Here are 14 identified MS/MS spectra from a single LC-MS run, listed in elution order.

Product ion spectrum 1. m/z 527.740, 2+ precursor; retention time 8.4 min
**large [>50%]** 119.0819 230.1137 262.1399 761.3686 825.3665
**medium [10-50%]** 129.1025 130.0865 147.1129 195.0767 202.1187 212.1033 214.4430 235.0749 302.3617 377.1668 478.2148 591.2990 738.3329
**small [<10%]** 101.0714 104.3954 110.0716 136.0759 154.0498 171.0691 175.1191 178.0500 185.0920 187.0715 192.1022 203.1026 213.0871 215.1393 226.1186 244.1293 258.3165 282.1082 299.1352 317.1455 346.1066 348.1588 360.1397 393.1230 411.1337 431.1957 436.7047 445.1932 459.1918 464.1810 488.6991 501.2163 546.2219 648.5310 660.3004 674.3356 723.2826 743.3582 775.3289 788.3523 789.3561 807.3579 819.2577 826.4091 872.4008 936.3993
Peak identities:
y1 147.11
y2 262.14
y3 377.17
y4 478.21
y5 591.30
y6 738.33
y7 825.37
b2 230.11
b3 317.15
b4 464.18
y1-H2O 129.10
y1-NH3 130.09
y2-H2O 244.13
y3-NH3 360.14
y6-CH4SO 674.34
y7-CH4SO 761.37
y7-H2O 807.36
y8-NH3 936.40
b2-H2O 212.10
b2-NH3 213.09
b3-H2O 299.14
b6-H2O 660.30
b7-H2O 775.33
a2 202.12
int IT 215.14
int SM[Oxidation] 235.07
int SM[Oxidation]I 348.16
int ITDD 445.19
Q immonium 101.07
Rank 1: TQSM[Oxidation]ITDDK
Confidence: 99%
Lower-ranked matches: nothing close
PTMs: oxidation on M4
Calculated monoisotopic mass: 1053.4648 Da

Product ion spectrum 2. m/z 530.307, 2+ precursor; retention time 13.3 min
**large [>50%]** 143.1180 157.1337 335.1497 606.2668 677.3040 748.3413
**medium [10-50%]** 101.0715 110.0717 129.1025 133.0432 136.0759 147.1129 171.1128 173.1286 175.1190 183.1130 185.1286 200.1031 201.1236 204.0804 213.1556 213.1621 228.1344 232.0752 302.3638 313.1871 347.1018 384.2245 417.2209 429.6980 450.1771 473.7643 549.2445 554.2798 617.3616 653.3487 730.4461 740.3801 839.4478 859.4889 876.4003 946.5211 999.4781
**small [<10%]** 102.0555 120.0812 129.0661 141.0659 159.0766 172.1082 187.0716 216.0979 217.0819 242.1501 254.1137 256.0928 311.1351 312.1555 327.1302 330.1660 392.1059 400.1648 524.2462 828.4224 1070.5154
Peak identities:
y1 147.11
y5 617.36
y6 730.45
y7 859.49
y8 946.52
y8++ 473.76
b2 201.12
b3 330.17
y1-H2O 129.10
b2-H2O 183.11
b3-H2O 312.16
a2 173.13
Q immonium 101.07
E immonium 102.06
Rank 1: ISELDQVKK
Confidence: 90%
Lower-ranked matches: nothing close
PTMs: none
Calculated monoisotopic mass: 1058.5972 Da

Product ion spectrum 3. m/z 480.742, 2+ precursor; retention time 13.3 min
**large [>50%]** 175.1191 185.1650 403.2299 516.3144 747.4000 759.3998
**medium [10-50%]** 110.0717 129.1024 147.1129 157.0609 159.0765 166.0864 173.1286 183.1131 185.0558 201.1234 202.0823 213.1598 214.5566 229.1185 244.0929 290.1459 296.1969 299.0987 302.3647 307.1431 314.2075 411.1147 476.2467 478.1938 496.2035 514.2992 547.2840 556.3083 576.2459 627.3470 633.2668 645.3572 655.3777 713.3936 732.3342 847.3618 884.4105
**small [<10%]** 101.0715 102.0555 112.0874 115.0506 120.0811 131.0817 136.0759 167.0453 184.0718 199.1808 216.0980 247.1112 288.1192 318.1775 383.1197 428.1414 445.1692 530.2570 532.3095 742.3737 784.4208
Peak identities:
y1 175.12
y2 290.15
y3 403.23
y4 516.31
y5 645.36
y6 759.40
b2 202.08
b4 445.17
y5-H2O 627.35
y6-NH3 742.37
b2-H2O 184.07
b2-NH3 185.06
b3-NH3 299.10
b4-NH3 428.14
E immonium 102.06
R-NH3 immonium 112.09
Rank 1: SNNEIIDR
Confidence: 99%
Lower-ranked matches: nothing close
PTMs: none
Calculated monoisotopic mass: 959.4672 Da

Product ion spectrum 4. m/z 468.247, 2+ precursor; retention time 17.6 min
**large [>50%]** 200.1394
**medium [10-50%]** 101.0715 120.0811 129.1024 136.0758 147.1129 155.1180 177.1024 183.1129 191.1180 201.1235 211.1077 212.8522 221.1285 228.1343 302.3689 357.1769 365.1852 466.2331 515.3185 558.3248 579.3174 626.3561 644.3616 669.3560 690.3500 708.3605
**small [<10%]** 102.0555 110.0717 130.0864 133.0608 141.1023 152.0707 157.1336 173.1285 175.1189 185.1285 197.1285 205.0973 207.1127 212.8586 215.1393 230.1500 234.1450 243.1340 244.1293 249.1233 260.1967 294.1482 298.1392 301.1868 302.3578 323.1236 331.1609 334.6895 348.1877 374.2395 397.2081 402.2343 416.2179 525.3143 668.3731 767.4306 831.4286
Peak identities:
y1 147.11
y2 294.15
y3 365.19
y4 466.23
y5 579.32
y6 708.36
b2 228.13
b3 357.18
y1-H2O 129.10
y1-NH3 130.09
y2-CH4SO 230.15
y3-CH4SO 301.19
y4-CH4SO 402.23
y5-CH4SO 515.32
y6-CH4SO 644.36
y6-H2O 690.35
b2-NH3 211.11
a2 200.14
E immonium 102.06
Rank 1: NLELTAM[Oxidation]K
Confidence: 99%
Lower-ranked matches: nothing close
PTMs: oxidation on M7
Calculated monoisotopic mass: 934.4794 Da

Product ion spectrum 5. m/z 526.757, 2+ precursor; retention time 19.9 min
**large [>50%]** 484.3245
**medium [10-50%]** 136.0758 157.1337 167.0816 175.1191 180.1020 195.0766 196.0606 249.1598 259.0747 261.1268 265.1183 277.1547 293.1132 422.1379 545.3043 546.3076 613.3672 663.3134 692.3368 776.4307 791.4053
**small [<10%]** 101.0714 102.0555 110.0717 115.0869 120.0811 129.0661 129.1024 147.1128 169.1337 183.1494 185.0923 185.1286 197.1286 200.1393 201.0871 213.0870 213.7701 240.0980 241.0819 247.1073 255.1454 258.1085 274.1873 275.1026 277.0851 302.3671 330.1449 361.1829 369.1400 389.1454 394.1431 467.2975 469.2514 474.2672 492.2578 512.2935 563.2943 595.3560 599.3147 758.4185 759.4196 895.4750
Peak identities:
y1 175.12
y2 274.19
y4 484.32
y5 613.37
y6 776.43
b2 277.09
y4-NH3 467.30
y5-H2O 595.36
y6-H2O 758.42
b2-CH4SO 213.09
b2-H2O 259.07
b3-H2O 422.14
a1 102.06
int YE-CO 265.12
int YE-H2O 275.10
int YE 293.11
Y immonium 136.08
Rank 1: EM[Oxidation]YEPIVR
Confidence: 99%
Lower-ranked matches: nothing close
PTMs: oxidation on M2
Calculated monoisotopic mass: 1051.5008 Da

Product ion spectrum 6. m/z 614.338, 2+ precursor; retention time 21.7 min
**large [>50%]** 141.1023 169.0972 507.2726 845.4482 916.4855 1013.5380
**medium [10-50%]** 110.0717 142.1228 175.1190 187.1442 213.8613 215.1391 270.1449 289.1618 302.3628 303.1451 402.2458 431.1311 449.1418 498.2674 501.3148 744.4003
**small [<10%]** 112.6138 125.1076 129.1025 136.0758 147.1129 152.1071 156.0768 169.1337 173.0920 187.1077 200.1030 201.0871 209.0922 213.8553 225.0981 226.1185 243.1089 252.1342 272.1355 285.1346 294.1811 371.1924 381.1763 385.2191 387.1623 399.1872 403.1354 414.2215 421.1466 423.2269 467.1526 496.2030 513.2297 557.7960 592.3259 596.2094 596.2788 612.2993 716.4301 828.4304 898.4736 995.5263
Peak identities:
y1 175.12
y2 289.16
y3 402.25
y4 501.31
y6 744.40
y7 845.45
y7++ 423.23
y8 916.49
y9 1013.54
y9++ 507.27
y10++ 557.80
b2 215.14
y2-NH3 272.14
y3-NH3 385.22
y7-H2O++ 414.22
y8-H2O 898.47
y9-H2O 995.53
y9-H2O++ 498.27
b3-H2O 294.18
a2 187.14
int PA-CO 141.10
int PA 169.10
int AT 173.09
int TPA-H2O 252.13
int TPA 270.14
int TPAT 371.19
int PATE 399.19
int PATEN 513.23
int PATENV 612.30
Rank 1: LTPATENVLNR
Confidence: 99%
Lower-ranked matches: nothing close
PTMs: none
Calculated monoisotopic mass: 1226.6619 Da

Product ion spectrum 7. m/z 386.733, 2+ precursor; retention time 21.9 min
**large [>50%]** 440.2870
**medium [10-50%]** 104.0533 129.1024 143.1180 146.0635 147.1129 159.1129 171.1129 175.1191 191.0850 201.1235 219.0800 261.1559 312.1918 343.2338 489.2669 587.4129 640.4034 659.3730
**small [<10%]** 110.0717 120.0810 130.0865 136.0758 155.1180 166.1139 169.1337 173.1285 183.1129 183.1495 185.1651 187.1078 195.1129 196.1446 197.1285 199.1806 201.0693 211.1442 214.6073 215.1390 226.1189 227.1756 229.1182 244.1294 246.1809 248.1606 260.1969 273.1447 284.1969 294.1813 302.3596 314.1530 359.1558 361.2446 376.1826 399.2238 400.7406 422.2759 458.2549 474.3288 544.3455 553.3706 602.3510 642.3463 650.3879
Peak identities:
y1 147.11
y2 261.16
y3 376.18
y4 489.27
y5 602.35
y6 659.37
b2 171.11
b3 284.20
y1-H2O 129.10
y1-NH3 130.09
y2-NH3 244.13
y3-NH3 359.16
y6-NH3 642.35
a2 143.12
int GILD 399.22
Rank 1: IGILDNK
Confidence: 99%
Lower-ranked matches: nothing close
PTMs: none
Calculated monoisotopic mass: 771.4491 Da

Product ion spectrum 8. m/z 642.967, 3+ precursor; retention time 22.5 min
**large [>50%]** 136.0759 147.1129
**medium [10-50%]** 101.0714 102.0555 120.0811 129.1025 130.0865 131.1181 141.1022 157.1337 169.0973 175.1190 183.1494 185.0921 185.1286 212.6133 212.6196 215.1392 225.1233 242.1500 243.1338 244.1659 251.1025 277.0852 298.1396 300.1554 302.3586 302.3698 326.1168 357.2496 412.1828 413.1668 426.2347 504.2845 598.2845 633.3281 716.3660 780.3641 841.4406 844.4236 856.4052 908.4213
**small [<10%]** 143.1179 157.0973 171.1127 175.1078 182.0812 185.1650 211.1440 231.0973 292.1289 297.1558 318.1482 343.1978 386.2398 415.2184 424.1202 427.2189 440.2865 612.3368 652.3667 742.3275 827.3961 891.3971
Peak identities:
y1 147.11
y3 357.25
y4 504.28
y5 633.33
y6 780.36
y12++ 742.33
b2 242.15
b3 343.20
b6 612.34
y1-H2O 129.10
y1-NH3 130.09
y4-CH4SO 440.29
y6-CH4SO 716.37
y7-H2O 891.40
b2-NH3 225.12
b4-H2O 426.23
b4-NH3 427.22
int PAQ 297.16
int TTP 300.16
int PAQD 412.18
int M[Oxidation]EM[Oxidation] 424.12
Q immonium 101.07
E immonium 102.06
Y immonium 136.08
Rank 1: LQTTPAQDYEM[Oxidation]EM[Oxidation]PIK
Confidence: 99%
Lower-ranked matches: nothing close
PTMs: oxidation on M11 and oxidation on M13
Calculated monoisotopic mass: 1925.8751 Da

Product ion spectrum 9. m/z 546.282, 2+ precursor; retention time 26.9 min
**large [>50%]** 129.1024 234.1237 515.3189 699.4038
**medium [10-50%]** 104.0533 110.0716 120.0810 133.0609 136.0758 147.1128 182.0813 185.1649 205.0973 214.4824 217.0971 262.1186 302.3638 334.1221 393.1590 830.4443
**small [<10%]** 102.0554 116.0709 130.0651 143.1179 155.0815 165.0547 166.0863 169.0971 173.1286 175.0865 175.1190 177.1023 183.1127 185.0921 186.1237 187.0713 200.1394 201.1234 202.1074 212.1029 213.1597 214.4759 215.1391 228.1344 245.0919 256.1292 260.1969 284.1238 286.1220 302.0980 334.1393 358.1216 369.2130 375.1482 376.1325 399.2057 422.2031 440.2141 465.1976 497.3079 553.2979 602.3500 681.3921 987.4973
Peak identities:
y1 147.11
y2 260.20
y5 515.32
y6 602.35
y7 699.40
y8 830.44
b2 262.12
b3 393.16
y1-H2O 129.10
y5-H2O 497.31
y7-H2O 681.39
b2-NH3 245.09
b3-H2O 375.15
b3-NH3 376.13
a2 234.12
int PG 155.08
int PS 185.09
int TI 215.14
int PGT 256.13
int PGTI 369.21
int PSPGT 440.21
int PSPGTI 553.30
M immonium 104.05
F immonium 120.08
Rank 1: NFMPSPGTIK
Confidence: 99%
Lower-ranked matches: nothing close
PTMs: none
Calculated monoisotopic mass: 1090.5481 Da

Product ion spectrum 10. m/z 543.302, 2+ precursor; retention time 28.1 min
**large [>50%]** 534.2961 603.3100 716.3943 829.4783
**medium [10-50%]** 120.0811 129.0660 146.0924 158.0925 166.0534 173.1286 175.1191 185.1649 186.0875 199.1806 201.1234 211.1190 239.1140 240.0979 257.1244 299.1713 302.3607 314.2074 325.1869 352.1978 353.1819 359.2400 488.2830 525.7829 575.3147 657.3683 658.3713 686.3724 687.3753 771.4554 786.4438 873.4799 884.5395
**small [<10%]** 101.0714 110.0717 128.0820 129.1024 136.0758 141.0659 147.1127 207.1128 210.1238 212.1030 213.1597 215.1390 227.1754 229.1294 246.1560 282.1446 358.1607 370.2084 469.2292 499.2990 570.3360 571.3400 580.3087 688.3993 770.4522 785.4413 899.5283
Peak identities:
y1 175.12
y2 246.16
y3 359.24
y4 488.28
y5 603.31
y6 716.39
y7 829.48
b2 257.12
b3 370.21
y1-NH3 158.09
b2-H2O 239.11
b2-NH3 240.10
b3-H2O 352.20
b3-NH3 353.18
b5-H2O 580.31
a1 101.07
a2 229.13
precursor-H2O++ 534.30
int LI-CO 199.18
int LI 227.18
int IDE 358.16
Rank 1: QQLIDEIAR
Confidence: 99%
Lower-ranked matches: nothing close
PTMs: none
Calculated monoisotopic mass: 1084.5877 Da

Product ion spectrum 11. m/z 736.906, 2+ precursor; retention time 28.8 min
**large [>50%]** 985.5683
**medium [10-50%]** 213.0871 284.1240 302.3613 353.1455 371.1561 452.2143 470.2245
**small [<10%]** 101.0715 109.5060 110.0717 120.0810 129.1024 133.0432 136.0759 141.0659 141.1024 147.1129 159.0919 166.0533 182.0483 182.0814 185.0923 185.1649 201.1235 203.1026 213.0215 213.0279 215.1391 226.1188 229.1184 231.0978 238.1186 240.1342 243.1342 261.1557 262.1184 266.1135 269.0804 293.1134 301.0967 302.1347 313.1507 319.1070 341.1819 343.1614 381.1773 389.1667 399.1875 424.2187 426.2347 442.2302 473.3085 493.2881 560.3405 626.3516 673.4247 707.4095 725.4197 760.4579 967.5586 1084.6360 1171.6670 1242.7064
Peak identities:
y1 147.11
y2 261.16
y4 473.31
y5 560.34
y6 673.42
y7 760.46
y9 985.57
y9++ 493.29
y10 1084.64
y11 1171.67
y12 1242.71
b2 231.10
b3 302.13
b4 389.17
y1-H2O 129.10
y9-H2O 967.56
b2-H2O 213.09
b3-H2O 284.12
b4-H2O 371.16
b5-H2O 470.22
a2 203.10
int SL 201.12
int PQ 226.12
int PQS 313.15
int PQSL 426.23
int PQSLSL 626.35
Q immonium 101.07
Rank 1: ETASVPQSLSLVNK
Confidence: 99%
Lower-ranked matches: nothing close
PTMs: none
Calculated monoisotopic mass: 1471.7882 Da

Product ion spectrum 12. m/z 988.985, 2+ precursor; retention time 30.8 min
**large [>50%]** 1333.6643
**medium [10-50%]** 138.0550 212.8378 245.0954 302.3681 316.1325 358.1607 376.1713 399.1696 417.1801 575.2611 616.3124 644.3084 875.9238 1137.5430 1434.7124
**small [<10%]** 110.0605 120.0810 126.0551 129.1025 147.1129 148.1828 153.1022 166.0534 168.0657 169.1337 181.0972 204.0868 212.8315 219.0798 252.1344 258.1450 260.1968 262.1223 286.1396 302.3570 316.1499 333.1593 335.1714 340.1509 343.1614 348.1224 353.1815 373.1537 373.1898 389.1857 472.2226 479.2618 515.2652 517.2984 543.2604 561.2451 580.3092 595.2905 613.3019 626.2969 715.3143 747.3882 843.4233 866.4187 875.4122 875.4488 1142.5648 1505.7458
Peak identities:
y1 147.11
y2 260.20
y4 517.30
y6 747.39
y8 875.45
y10 1137.54
y12 1333.66
y13 1434.71
y14 1505.75
b5 472.22
b6 543.26
b7 644.31
y1-H2O 129.10
y16-H2O++ 866.42
b6-CH4SO 479.26
b7-CH4SO 580.31
b7-H2O 626.30
a6 515.27
a7 616.31
int PM[Oxidation]A 316.13
int PM[Oxidation]AT 417.18
int PM[Oxidation]ATPV 613.30
F immonium 120.08
Rank 1: AGVPM[Oxidation]ATPVFDGATEQEIK
Confidence: 99%
Lower-ranked matches: nothing close
PTMs: oxidation on M5
Calculated monoisotopic mass: 1975.9561 Da

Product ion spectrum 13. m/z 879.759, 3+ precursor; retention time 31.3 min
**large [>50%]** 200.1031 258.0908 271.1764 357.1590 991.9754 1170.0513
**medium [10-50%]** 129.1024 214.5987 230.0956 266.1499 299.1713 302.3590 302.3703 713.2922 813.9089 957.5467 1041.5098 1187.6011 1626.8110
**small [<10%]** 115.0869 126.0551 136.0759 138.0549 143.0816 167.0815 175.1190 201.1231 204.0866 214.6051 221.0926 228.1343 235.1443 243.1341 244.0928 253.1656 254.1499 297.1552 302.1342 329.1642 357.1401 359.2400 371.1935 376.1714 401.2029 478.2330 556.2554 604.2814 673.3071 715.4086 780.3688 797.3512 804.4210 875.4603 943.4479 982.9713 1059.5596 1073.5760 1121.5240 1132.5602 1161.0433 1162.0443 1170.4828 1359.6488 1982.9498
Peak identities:
y1 175.12
y3 359.24
y6 715.41
y8 957.55
y10 1187.60
y12 1359.65
y15 1626.81
y15++ 813.91
y18++ 943.45
y19 1982.95
y19++ 991.98
y20++ 1041.51
y21++ 1121.52
y22++ 1170.05
b2 143.08
b3 200.10
b4 299.17
b6 556.26
y19-H2O++ 982.97
y22-H2O++ 1161.04
a2 115.09
a4 271.18
int NL 228.13
int PC[Carbamidomethyl]-CO 230.10
int LE 243.13
int GVP 254.15
int PC[Carbamidomethyl] 258.09
int PGSD 357.14
int VPC[Carbamidomethyl] 357.16
Rank 1: AAGVPC[Carbamidomethyl]VPGSDGPLGDDDNKNLELAR
Confidence: 99%
Lower-ranked matches: nothing close
PTMs: carbamidomethylation on C6
Calculated monoisotopic mass: 2636.2500 Da

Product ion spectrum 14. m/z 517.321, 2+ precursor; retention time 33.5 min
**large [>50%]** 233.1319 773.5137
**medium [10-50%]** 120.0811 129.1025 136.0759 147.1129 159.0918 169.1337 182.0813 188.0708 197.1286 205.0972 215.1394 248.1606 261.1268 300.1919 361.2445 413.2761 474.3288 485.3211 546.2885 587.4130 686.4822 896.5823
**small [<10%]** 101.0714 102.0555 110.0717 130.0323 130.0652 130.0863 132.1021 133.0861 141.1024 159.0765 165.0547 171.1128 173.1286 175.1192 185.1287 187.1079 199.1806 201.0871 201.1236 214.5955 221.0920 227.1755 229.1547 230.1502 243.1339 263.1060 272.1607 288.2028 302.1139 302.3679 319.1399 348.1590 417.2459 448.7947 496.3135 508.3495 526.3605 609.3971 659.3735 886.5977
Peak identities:
y1 147.11
y2 248.16
y3 361.24
y4 474.33
y5 587.41
y6 686.48
y7 773.51
y8 886.60
b2 261.13
b3 348.16
y1-H2O 129.10
y1-NH3 130.09
y2-H2O 230.15
y4-NH3++ 229.15
b2-CH4SO 197.13
b5-CH4SO 496.31
b6-CH4SO 609.40
a2 233.13
precursor-CH4SO++ 485.32
int LS-CO 173.13
int SV 187.11
int II-CO 199.18
int LS 201.12
int IT 215.14
int II 227.18
int LSV 300.19
int LSVI 413.28
Rank 1: M[Oxidation]LSVIIITK
Confidence: 99%
Lower-ranked matches: nothing close
PTMs: oxidation on M1
Calculated monoisotopic mass: 1032.6253 Da

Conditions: The sample is from Legionella pneumophila. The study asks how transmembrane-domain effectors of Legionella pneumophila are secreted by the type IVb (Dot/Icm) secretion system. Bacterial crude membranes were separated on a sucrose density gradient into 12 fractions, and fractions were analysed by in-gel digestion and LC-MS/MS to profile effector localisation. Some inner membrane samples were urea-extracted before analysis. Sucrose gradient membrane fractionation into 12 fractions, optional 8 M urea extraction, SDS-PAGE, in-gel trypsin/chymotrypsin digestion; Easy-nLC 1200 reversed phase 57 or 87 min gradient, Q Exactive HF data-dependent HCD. Digestion: trypsin. Fragmentation used: HCD.